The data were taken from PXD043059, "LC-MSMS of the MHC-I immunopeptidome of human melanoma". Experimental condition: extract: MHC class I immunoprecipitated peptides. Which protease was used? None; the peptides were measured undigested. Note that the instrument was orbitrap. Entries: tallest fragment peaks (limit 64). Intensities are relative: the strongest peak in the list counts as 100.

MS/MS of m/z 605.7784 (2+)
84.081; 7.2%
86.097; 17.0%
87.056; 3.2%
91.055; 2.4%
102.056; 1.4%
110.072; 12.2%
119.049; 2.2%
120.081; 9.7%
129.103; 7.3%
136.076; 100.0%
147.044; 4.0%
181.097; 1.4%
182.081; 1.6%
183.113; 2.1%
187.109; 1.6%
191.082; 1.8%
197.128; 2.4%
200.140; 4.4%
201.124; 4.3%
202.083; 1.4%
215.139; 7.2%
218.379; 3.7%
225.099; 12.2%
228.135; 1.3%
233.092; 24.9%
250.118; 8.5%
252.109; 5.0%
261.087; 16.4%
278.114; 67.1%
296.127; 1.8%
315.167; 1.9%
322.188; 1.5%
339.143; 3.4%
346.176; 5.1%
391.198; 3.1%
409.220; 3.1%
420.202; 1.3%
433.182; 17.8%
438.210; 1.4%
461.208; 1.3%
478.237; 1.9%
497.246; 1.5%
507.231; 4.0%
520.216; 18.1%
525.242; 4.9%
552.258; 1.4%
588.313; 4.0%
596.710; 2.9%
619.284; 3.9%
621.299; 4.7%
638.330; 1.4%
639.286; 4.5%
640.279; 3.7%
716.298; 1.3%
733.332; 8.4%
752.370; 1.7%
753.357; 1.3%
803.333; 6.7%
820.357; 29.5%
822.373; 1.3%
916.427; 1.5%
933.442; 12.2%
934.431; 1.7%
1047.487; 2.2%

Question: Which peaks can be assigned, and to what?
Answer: 182.081 = y1; 296.127 = y2; 433.182 = y3; 520.216 = y4; 619.284 = y5; 733.332 = y6; 820.357 = y7; 933.442 = y8; 1047.487 = y9; 278.114 = b2; 391.198 = b3; 716.298 = y6-NH3; 803.333 = y7-NH3; 916.427 = y8-NH3; 261.087 = b2-NH3; 461.208 = b4-NH3; 250.118 = a2; 183.113 = internal IS-H2O; 187.109 = internal VS; 200.140 = internal NI-CO; 201.124 = internal IS; 202.083 = internal SN; 225.099 = internal SH; 228.135 = internal NI; 252.109 = internal HN; 315.167 = internal NIS; 339.143 = internal SHN; 438.210 = internal NVSH; 86.097 = imm. L/I; 87.056 = imm. N; 110.072 = imm. H; 136.076 = imm. Y

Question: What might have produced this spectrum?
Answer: YNISNVSHNY
Probability correct: 0.99

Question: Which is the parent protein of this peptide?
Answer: Ligand of Numb protein X 2 (LNX2, Q8N448), residues 289 to 298.